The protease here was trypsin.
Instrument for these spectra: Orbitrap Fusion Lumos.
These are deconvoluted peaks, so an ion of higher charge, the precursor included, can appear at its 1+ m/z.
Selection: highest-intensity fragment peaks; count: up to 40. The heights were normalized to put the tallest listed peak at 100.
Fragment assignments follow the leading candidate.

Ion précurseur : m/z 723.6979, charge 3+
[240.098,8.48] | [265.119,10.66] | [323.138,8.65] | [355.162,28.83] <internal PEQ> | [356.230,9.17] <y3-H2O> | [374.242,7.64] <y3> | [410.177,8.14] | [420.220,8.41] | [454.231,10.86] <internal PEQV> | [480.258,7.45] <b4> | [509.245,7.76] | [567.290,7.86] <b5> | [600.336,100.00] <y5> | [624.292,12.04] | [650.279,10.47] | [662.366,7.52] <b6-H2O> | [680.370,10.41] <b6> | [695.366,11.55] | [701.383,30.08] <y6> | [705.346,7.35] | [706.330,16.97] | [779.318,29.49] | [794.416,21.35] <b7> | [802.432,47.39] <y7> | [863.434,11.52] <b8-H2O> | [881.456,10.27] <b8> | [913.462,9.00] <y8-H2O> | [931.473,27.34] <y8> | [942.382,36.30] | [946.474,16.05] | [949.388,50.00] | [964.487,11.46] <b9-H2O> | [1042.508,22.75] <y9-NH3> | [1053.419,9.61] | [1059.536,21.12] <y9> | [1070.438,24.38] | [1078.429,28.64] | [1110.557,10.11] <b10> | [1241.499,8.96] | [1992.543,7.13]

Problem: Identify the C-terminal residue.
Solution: K, lysine.

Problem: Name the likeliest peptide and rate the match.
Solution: ITQHSLNSTQQETTPEQVK - confident

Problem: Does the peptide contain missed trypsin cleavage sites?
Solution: No missed sites.

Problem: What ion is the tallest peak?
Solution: That peak, m/z 600.336, is y5: the last 5 residues (PEQVK), charge 1+.

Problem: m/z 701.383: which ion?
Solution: m/z 701.383 corresponds to y6, i.e. the last 6 residues (TPEQVK), charge 1+.